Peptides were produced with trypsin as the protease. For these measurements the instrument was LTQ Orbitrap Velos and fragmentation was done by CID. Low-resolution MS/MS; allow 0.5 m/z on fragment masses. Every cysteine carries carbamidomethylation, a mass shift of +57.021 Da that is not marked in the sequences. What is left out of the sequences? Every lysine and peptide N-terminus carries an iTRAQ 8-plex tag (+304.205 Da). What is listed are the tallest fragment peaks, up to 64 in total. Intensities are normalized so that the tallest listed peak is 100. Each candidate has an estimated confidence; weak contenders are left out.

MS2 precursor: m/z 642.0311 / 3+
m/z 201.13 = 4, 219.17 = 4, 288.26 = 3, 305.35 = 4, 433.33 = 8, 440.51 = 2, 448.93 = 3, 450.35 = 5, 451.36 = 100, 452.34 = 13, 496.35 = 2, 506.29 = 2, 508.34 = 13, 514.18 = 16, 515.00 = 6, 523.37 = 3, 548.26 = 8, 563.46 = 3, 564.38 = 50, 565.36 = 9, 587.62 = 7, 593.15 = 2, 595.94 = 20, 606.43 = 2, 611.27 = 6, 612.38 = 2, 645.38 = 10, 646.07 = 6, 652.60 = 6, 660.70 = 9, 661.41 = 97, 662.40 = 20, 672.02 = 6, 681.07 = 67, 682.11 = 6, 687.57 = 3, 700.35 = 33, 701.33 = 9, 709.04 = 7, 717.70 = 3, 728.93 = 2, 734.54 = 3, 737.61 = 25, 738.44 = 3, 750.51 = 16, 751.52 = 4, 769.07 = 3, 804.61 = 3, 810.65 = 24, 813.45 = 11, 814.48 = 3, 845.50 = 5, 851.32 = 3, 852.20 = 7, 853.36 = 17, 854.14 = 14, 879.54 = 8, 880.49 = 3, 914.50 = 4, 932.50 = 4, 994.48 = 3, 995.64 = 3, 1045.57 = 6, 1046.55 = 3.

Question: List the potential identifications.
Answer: QDIPSSLEDALK
ID confidence: very strong, 99%

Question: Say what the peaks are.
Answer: 451.36 (y1); 452.34 (y1 M+1); 523.37 (b7(2+)); 548.26 (b2); 564.38 (y2); 565.36 (y2 M+1); 645.38 (b9(2+)); 661.41 (b3); 662.40 (b3 M+1); 681.07 (b10(2+)); 737.61 (b11(2+) or y11-H2O(2+)); 750.51 (y4); 751.52 (y4 M+1); 845.50 (b5); 879.54 (y5); 880.49 (y5 M+1); 914.50 (b6-H2O); 932.50 (b6); 1045.57 (b7); 1046.55 (b7 M+1)

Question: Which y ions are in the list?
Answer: y1, y2, y4 and y5.